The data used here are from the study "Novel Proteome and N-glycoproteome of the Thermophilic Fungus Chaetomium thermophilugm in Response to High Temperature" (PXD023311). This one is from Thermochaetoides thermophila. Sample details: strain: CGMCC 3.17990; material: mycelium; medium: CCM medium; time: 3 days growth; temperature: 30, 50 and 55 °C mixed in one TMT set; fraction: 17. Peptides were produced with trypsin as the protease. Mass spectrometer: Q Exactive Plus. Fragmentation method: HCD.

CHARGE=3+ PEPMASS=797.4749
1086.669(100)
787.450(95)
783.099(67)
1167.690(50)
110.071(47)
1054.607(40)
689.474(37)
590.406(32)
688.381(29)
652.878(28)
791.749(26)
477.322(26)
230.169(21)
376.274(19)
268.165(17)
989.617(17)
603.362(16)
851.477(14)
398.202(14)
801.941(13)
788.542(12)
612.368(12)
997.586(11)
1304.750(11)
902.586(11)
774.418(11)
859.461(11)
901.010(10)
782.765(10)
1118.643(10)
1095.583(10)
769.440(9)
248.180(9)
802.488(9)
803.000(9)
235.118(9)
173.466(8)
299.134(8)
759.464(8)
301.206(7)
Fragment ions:
376.274	y1 +K(+229.16)
477.322	y2 +T
590.406	y3 +I
689.474	y4 +V
788.542	y5 +V
902.586	y6 +N
989.617	y7 +S
1086.669	y8 +P
612.368	y9^2+ +H
802.488	y13^2+
301.206	b1 +(+229.16)-A
688.381	b5
787.450	b6 +V
997.586	b8 +PI
1054.607	b9 +G
1167.690	b10 +I
1304.750	b11 +H
652.878	b11^2+
801.941	b14^2+ +PSN
851.477	b15^2+ +V
901.010	b16^2+ +V
603.362	y9-H2O^2+
769.440	b6-H2O
235.118	internal HP
268.165	internal PIG
299.134	internal PSN
398.202	internal PSNV
110.071	imm. H
230.169	cleaved tag
Best candidate: (+229.16)-ATGQTVPIGIHPSNVVITK(+229.16)
Probability correct: 99%
Other candidates: none found
Precursor error: -2.9 ppm
Cleavages seen: 14 of 18
Protein's organism: Chaetomium thermophilum
Order not fixed by the main ion series: T2-T5, P7-I8